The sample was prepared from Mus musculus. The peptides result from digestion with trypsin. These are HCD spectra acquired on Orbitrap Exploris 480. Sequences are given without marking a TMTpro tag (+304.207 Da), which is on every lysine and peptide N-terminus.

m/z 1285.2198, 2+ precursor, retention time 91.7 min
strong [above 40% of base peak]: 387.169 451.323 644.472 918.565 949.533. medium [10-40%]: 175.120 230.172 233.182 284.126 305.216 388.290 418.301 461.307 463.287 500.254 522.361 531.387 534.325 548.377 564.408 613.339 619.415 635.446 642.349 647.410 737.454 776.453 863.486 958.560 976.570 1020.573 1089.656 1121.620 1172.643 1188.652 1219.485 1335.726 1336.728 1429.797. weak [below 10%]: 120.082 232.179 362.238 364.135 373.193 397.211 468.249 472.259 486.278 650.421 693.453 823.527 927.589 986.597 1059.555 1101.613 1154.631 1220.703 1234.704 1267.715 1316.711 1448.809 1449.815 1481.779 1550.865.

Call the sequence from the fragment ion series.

The neutral mass is 2568.425 Da for the 2+ precursor at m/z 1285.2198.

Reading from the C-terminal end, the y series starts at water plus a proton (19.018):
y1 451.323: +432.305 = K(+304.21)
y2 522.361: +71.038 = A
y3 650.421: +128.060 = Q
y4 737.454: +87.033 = S
y6 949.533: +212.079 = a gap consistent with D + P
y7 1020.573: +71.040 = A
y8 1121.620: +101.047 = T
y9 1234.704: +113.084 = L/I
Subtract the last y ion from the whole peptide (MH+): 1334.73 = residues not identified by this step

b ladder as read from the N-terminus, with a proton (1.007) as the base:
b1 362.238: +361.231 = G with the terminal +304.21
b2 463.287: +101.049 = T
b3 534.325: +71.038 = A
b4 647.410: +113.085 = L/I
b5 776.453: +129.043 = E
b6 863.486: +87.033 = S
b7 976.570: +113.084 = L/I
b8 1089.656: +113.086 = L/I
b9 1220.703: +131.047 = M
b10 1335.726: +115.023 = D
b11 1448.809: +113.083 = L/I

Partial sequence: GTALESLLMDLTA<gap 212.079>SQAK. Each L may be isoleucine.

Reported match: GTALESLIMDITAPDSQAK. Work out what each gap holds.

PD accounts for the 212.079 gap (calc. 212.080).
Its calculated mass is 2568.397 Da, and the precursor gives 2568.425.

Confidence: 0.99
Assignments: 284.126 (int. APD); 305.216 (intact tag); 362.238 (b(1)); 451.323 (y(1)); 463.287 (b(2)); 522.361 (y(2)); 534.325 (b(3)); 619.415 (a(4)); 647.410 (b(4)); 650.421 (y(3)); 737.454 (y(4)); 776.453 (b(5)); 863.486 (b(6)); 949.533 (y(6)); 958.560 (b(7)-H2O); 976.570 (b(7)); 1020.573 (y(7)); 1089.656 (b(8)); 1121.620 (y(8)); 1220.703 (b(9)); 1234.704 (y(9)); 1335.726 (b(10)); 1336.728 (b(10) iso1); 1448.809 (b(11)); 1449.815 (b(11) iso1)